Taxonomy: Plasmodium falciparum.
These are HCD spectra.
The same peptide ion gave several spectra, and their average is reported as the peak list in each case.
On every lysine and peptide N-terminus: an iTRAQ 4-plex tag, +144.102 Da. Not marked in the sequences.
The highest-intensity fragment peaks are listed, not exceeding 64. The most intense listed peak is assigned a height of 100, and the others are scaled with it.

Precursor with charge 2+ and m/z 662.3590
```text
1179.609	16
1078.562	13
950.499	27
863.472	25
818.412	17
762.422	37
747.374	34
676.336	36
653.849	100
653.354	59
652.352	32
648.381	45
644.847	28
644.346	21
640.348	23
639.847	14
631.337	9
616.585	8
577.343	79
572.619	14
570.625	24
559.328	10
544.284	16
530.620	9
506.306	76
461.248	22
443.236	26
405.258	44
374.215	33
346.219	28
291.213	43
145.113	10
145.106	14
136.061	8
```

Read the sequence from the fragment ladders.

Precursor at m/z 662.3590 and 2+, hence neutral mass 1322.703 Da.

y series from the C-terminal end, starting value H2O + H+ (19.018):
y1 291.213: +272.195 = K(+144.10)
y2 405.258: +114.045 = N
y3 506.306: +101.048 = T
y4 577.343: +71.037 = A
y5 648.381: +71.038 = A
y6 762.422: +114.041 = N
y7 863.472: +101.050 = T
y8 950.499: +87.027 = S
y(n) 1078.562: +128.063 = maybe Q, or A + G; order not shown
From the final y ion to the full peptide (MH+): 245.15 = T with the terminal +144.10

We read the b series from the N-terminus, starting from a proton (1.007):
b(n) 374.215: +373.208 = maybe Q + T, after taking off the terminal +144.10; order not shown
b(n) 461.248: +87.033 = S
b(n) 676.336: +215.088 = maybe N + T, or Q + S; order not shown
b(n) 747.374: +71.038 = A
b(n) 818.412: +71.038 = A
Taking water and the last b ion from MH+ leaves 487.29 = an open gap

What the steps support is T(128.063 Da)STNAATNK; they leave the rest open.

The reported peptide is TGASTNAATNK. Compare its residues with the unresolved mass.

The gap of 128.063 is GA, calculated 128.059.
Peptide mass: 1322.703 Da (calculated).

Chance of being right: 99%
Fragment assignments:
- parent-NH3^2, 653.849
- y4, 577.343
- y3, 506.306
- parent-H2O^2, 653.354
- y5, 648.381
- y2, 405.258
- y1, 291.213
- y6, 762.422
- b6, 676.336
- b7, 747.374
- b3, 374.215
- a3, 346.219
- y8, 950.499
- b4-H2O, 443.236
- y7, 863.472
- b4, 461.248
- b8, 818.412
- b5-H2O, 544.284
- cleaved tag, 145.106
- y10, 1078.562
- y4-H2O, 559.328